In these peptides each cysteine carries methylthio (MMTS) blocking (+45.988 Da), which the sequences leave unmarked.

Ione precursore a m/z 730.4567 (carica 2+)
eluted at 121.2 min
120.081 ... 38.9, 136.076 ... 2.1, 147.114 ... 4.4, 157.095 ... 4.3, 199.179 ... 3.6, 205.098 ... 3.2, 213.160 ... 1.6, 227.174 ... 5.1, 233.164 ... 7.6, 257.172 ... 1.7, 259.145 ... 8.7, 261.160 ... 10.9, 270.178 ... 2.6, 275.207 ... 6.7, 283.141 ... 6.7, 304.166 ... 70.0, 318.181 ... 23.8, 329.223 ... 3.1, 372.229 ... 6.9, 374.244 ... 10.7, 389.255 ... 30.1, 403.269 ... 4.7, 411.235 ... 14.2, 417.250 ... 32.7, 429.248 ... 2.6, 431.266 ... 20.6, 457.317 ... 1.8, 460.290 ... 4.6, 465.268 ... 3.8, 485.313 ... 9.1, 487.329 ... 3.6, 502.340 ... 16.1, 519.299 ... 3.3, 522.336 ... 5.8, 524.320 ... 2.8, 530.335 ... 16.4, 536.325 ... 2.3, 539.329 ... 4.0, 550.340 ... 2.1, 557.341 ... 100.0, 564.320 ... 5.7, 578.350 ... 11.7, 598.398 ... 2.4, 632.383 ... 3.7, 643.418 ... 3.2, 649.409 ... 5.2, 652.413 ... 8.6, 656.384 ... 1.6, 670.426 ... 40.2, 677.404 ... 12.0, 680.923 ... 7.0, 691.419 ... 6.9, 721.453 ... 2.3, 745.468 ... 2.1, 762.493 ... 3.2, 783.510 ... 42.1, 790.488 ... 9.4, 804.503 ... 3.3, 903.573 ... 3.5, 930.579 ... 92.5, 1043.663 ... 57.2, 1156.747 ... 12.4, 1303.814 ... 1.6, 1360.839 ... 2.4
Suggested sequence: VGFLLFLLPGQKK
Estimated confidence: 0.99
PTMs: none | Molecular formula: C73H118N16O15 | Calculated monoisotopic mass: 1458.8963 Da | Error: +1.8 ppm | Observed mass: 1458.899 Da | Order taken from the database: none
Interpreted peaks:
y1: 147.11
y2: 275.21
y3: 403.27
y4: 460.29
y5: 557.34
y6: 670.43
y7: 783.51
y8: 930.58
y9: 1043.66
y9++: 522.34
y10: 1156.75
y11: 1303.81
y11++: 652.41
y12: 1360.84
y12++: 680.92
b2: 157.10
b3: 304.17
b4: 417.25
b5: 530.34
b6: 677.40
b7: 790.49
b8: 903.57
a4: 389.26
a5: 502.34
a6: 649.41
a7: 762.49
precursor-H2O++: 721.45
int. GF: 205.10
int. LL: 227.17
int. FL-CO: 233.16
int. FL: 261.16
int. PGQ: 283.14
int. GFL: 318.18
int. FLL: 374.24
int. PGQK: 411.24
int. GFLL: 431.27
int. LLFL: 487.33
immonium F: 120.08

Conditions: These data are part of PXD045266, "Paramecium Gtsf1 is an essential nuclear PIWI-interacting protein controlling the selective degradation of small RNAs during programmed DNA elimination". The sample originates from Paramecium triaurelia. Sample details: strain: 51; material: whole cells; time: about 1.5 h before onset of autogamy; extract: anti-FLAG immunoprecipitation. Enzymatic digestion was performed using trypsin. MS instrument: LTQ Orbitrap Elite.